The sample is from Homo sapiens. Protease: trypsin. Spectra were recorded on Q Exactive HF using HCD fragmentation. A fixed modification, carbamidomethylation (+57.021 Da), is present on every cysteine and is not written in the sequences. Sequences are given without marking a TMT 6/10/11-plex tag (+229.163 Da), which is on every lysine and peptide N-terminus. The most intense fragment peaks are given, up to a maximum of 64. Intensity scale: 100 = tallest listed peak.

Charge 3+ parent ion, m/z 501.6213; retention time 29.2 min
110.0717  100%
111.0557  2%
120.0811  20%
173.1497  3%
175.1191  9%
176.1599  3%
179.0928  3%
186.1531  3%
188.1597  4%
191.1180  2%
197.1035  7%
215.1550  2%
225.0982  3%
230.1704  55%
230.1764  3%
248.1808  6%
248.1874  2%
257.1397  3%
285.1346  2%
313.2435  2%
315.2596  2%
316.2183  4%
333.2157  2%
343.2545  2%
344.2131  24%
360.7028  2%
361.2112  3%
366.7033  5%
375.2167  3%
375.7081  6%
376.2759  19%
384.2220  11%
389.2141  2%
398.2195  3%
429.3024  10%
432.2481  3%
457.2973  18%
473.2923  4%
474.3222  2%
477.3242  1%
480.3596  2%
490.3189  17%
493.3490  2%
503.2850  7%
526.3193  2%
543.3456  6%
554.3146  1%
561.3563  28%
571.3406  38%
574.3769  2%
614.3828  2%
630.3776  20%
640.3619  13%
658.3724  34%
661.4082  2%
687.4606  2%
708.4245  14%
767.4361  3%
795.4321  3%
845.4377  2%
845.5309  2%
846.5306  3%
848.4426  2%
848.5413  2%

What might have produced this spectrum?
NINSHFANK [0.99]

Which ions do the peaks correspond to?
110.0717 [imm(H)], 120.0811 [imm(F)], 197.1035 [int. SH-CO], 225.0982 [int. SH], 230.1704 [tag ion], 257.1397 [int. HF-CO], 285.1346 [int. HF], 316.2183 [a1+], 344.2131 [b1+], 376.2759 [y1+], 389.2141 [b5-H2O++], 398.2195 [b5++], 429.3024 [a2+], 457.2973 [b2+], 473.2923 [y2-NH3+], 490.3189 [y2+], 543.3456 [a3+], 554.3146 [b3-NH3+], 561.3563 [y3+], 571.3406 [b3+], 630.3776 [a4+], 640.3619 [b4-H2O+], 658.3724 [b4+], 708.4245 [y4+], 767.4361 [a5+], 795.4321 [b5+]